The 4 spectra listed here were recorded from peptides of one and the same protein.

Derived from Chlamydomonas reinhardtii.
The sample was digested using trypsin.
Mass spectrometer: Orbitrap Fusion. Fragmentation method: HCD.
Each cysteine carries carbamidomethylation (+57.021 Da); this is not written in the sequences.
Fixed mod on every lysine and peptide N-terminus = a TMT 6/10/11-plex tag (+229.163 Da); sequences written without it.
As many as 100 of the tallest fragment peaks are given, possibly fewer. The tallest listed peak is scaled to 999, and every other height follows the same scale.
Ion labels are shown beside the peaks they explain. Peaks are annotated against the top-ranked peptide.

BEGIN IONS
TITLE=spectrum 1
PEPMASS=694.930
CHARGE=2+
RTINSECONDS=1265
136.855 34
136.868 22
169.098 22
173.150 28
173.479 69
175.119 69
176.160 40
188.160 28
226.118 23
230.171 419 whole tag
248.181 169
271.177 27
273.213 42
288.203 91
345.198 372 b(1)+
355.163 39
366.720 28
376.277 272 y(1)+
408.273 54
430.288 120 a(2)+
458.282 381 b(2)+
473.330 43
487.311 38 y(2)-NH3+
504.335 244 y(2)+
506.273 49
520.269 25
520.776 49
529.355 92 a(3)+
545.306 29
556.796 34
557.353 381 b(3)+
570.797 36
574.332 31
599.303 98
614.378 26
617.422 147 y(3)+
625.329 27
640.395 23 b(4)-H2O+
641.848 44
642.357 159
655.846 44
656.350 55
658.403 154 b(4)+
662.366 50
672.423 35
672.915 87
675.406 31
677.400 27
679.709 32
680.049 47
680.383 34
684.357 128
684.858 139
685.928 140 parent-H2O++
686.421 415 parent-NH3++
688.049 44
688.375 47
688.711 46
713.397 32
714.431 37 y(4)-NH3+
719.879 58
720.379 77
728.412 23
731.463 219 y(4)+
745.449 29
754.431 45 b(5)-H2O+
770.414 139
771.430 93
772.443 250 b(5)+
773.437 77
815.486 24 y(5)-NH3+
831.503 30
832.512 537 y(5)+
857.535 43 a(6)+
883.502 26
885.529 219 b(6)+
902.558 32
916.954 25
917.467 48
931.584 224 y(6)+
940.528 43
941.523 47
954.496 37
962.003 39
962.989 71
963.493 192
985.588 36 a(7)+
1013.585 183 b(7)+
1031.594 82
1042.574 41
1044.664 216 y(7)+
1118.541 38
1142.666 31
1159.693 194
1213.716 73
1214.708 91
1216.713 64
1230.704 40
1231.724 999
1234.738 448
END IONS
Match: DLVTNLQK (near certain)

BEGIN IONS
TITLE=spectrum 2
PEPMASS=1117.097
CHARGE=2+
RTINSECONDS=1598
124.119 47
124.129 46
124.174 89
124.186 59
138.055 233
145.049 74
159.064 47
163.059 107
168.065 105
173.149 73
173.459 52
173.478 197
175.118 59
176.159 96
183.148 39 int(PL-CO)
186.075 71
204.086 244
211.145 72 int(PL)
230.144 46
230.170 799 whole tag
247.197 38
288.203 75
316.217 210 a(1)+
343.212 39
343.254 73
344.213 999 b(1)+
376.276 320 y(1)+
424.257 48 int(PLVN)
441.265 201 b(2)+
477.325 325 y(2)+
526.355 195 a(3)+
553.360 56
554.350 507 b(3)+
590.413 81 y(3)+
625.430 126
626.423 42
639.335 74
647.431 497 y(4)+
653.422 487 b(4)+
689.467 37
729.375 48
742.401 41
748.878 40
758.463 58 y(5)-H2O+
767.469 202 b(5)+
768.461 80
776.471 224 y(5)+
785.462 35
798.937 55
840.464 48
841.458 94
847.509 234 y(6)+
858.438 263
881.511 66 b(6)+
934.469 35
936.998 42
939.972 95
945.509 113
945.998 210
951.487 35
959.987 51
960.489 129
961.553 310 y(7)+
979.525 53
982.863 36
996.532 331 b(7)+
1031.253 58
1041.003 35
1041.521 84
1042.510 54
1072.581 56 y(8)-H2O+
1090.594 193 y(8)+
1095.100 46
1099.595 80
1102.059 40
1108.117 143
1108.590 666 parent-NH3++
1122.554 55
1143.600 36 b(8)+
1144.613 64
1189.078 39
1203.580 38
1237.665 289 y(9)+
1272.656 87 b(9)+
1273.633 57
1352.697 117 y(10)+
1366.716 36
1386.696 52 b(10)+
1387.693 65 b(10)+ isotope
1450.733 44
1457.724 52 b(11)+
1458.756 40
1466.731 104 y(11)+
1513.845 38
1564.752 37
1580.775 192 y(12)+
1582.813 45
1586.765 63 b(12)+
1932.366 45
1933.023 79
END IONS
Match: NPLVNNDFENAEGLTK (near certain)

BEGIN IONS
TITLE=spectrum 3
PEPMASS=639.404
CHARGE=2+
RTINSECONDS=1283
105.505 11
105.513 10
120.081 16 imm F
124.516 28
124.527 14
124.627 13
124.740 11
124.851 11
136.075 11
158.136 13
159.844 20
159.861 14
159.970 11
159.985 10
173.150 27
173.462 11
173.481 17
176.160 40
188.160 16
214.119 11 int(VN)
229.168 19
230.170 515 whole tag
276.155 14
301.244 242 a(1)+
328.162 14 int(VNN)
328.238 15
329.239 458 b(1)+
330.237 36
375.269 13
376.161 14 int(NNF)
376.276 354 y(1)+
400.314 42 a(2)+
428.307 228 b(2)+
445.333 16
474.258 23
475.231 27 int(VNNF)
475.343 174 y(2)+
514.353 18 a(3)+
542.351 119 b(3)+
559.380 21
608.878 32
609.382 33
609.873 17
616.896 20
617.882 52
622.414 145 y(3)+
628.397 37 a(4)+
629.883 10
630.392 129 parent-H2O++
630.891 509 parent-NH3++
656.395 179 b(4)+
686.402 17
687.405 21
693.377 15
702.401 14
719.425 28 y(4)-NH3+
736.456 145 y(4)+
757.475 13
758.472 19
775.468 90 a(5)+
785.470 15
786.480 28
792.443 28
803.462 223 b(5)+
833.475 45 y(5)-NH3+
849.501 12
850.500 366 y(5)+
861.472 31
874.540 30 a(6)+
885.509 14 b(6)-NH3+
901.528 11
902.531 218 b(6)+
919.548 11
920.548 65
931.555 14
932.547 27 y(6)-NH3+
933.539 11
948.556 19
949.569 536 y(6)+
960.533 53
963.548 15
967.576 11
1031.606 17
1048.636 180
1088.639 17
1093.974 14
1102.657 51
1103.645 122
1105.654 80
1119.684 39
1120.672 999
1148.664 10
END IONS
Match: VVNNFVK (near certain)

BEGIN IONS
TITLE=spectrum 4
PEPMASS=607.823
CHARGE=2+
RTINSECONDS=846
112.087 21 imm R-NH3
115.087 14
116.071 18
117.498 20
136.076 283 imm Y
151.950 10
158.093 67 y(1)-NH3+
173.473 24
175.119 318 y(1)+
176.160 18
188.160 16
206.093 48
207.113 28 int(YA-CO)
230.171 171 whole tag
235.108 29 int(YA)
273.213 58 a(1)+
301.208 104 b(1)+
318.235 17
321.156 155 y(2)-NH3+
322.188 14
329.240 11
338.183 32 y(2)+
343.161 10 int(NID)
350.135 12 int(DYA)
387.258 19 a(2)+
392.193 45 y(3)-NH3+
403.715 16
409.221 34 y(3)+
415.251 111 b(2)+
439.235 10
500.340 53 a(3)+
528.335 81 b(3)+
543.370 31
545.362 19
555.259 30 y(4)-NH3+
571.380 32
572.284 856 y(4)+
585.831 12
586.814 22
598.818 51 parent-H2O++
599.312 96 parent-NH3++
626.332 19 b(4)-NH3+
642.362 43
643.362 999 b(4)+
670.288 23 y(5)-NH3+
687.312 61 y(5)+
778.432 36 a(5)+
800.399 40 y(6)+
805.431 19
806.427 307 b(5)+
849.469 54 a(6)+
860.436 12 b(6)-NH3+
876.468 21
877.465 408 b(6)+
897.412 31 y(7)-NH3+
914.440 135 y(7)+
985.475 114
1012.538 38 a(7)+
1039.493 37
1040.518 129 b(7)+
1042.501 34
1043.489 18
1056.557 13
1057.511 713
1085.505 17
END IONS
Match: ANIDYAYR (near certain)

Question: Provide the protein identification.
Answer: Small ribosomal subunit protein uS3c (rps3, Q08365).

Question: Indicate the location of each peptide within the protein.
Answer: DLVTNLQK (114-121), VVNNFVK (459-465), NPLVNNDFENAEGLTK (555-570), ANIDYAYR (683-690).

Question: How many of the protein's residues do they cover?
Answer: 39 of the 712 residues, or 5%.